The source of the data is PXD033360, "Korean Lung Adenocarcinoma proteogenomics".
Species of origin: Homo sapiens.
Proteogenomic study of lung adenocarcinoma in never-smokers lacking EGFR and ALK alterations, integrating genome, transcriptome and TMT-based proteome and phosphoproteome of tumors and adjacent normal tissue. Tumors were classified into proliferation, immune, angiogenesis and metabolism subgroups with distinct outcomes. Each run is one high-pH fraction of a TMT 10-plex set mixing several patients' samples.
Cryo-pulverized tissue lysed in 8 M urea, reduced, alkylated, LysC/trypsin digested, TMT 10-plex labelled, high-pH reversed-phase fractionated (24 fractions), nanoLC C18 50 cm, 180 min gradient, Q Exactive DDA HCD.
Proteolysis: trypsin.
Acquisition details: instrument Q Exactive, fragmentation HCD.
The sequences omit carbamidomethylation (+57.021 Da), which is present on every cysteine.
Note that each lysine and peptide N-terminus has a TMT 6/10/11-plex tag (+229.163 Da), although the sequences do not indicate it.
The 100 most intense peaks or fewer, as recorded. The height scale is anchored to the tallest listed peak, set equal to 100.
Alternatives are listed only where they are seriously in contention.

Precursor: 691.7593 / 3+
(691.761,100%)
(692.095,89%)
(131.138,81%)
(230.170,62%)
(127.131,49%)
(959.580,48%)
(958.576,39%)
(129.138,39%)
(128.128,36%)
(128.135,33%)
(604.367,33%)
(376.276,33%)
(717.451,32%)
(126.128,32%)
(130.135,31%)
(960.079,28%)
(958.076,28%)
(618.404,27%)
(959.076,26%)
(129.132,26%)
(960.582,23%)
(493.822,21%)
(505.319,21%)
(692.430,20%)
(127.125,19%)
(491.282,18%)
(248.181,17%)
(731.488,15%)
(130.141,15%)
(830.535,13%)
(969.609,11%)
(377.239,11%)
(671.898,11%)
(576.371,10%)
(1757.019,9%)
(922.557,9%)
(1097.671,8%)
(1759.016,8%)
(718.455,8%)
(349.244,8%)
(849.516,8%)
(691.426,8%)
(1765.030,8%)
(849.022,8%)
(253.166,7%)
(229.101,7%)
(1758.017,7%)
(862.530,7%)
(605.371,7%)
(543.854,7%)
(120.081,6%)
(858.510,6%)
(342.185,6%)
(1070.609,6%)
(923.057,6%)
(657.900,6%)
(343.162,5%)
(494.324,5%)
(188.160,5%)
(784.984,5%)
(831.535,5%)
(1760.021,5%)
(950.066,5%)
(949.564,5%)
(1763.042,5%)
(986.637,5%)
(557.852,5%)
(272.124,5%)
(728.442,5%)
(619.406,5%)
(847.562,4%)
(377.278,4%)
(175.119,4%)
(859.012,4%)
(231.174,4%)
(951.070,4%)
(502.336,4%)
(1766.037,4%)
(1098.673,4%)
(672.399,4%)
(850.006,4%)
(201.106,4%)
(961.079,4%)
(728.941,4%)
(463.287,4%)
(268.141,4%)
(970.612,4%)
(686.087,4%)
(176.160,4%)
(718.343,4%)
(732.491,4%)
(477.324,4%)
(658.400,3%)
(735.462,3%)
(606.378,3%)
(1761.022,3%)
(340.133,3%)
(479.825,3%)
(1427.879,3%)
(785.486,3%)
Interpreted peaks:
* 376.276 = y1+
* 505.319 = y2+
* 253.166 = y2++
* 618.404 = y3+
* 731.488 = y4+
* 862.530 = y5+
* 959.580 = y6+
* 735.462 = y10++
* 849.022 = y12++
* 377.239 = b1+
* 491.282 = b2+
* 604.367 = b3+
* 717.451 = b4+
* 830.535 = b5+
* 986.637 = b6+
* 493.822 = b6++
* 557.852 = b7++
* 671.898 = b9++
* 728.442 = b10++
* 784.984 = b11++
* 1070.609 = y7-NH3+
* 969.609 = b6-NH3+
* 1097.671 = b7-NH3+
* 349.244 = a1+
* 463.287 = a2+
* 576.371 = a3+
* 686.087 = precursor-NH3+++
* 691.761 = precursor+++
* 201.106 = internal PM-CO
* 229.101 = internal PM
* 342.185 = internal PMI
* 120.081 = Imm-F
* 230.170 = whole tag
* 126.128 = reporter ion
* 127.125 = reporter ion
* 127.131 = reporter ion
* 128.128 = reporter ion
* 128.135 = reporter ion
* 129.132 = reporter ion
* 129.138 = reporter ion
* 130.135 = reporter ion
* 130.141 = reporter ion
* 131.138 = reporter ion
* 231.174 = whole tag isotope
* 377.278 = y1+ isotope
* 494.324 = b6++ isotope
* 605.371 = b3+ isotope
* 606.378 = b3+ 2nd isotope
* 619.406 = y3+ isotope
* 672.399 = b9++ isotope
* 692.095 = precursor+++ isotope
* 692.430 = precursor+++ 2nd isotope
* 718.455 = b4+ isotope
* 728.941 = b10++ isotope
* 732.491 = y4+ isotope
* 785.486 = b11++ isotope
* 831.535 = b5+ isotope
* 960.582 = y6+ isotope
* 970.612 = b6-NH3+ isotope
* 1098.673 = b7-NH3+ isotope
Proposed sequence: FNLILRQPMILEK
Match confidence: near certain, 99%
Modified residues: only the fixed ones | Theoretical neutral mass: 2072.2586 Da | Mass error: -1.2 ppm | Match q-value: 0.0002 | Organism: Homo sapiens | Neutral mass: 2072.256 Da | Residues the ladder does not order: none